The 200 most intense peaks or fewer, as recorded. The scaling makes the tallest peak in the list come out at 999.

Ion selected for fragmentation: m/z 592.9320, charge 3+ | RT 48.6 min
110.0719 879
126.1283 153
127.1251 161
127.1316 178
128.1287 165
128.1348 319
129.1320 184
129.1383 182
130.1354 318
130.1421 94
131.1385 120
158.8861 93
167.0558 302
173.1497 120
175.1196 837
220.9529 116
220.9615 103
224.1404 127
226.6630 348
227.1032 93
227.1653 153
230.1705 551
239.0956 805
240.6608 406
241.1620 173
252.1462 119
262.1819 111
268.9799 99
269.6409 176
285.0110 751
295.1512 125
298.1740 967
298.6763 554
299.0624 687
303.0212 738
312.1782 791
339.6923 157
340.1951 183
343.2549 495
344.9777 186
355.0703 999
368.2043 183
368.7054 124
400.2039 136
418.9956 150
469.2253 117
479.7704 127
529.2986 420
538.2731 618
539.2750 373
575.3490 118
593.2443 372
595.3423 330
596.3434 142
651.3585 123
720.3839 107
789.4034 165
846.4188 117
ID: [TMT6plex]-LHDM[Oxidation]GC[Carbamidomethyl]S[Phospho]LPEHR
Confidence: very strong, 99%
Chemical formula: C67[13C]4H115N21[15N]O25PS2
Calculated monoisotopic mass: 1775.7687 Da
Intensity explained: 55%
Backbone bonds with an ion: 8 of 11
From protein: Rho GTPase-activating protein 32 (Arhgap32, Q811P8)
Location: 1870-1881
Organism: Mus musculus
Measured neutral mass: 1775.774 Da
Order not shown by the fragments: M4-G5, C6-S7, P9-E10
Marked peaks: y1 at 175.1196, y2 at 312.1782, y4 at 538.2731, y4^2+ at 269.6409, y5 at 651.3585, b1 at 343.2549, b2^2+ at 240.6608, b3 at 595.3423, b3^2+ at 298.1740, b5^2+ at 400.2039, y2-NH3 at 295.1512, y6-H3PO4 at 720.3839, y8-H3PO4^2+ at 469.2253, internal-PE at 227.1032, immonium H at 110.0719, intact tag at 230.1705, tag reporter at 126.1283, tag reporter at 127.1251, tag reporter at 127.1316, tag reporter at 128.1287, tag reporter at 128.1348, tag reporter at 129.1320, tag reporter at 129.1383, tag reporter at 130.1354, tag reporter at 130.1421, tag reporter at 131.1385, b2^2+ 13C at 241.1620, b3^2+ 13C at 298.6763, y4 13C at 539.2750, b3 13C at 596.3434

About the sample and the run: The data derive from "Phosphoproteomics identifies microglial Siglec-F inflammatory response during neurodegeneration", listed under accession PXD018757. The sample under study is from Mus musculus. The sample: method: TMT labelled, phosphopeptide enrichment, LC-MS/MS. The proteins underwent trypsin digestion. Fragment ions were generated by HCD.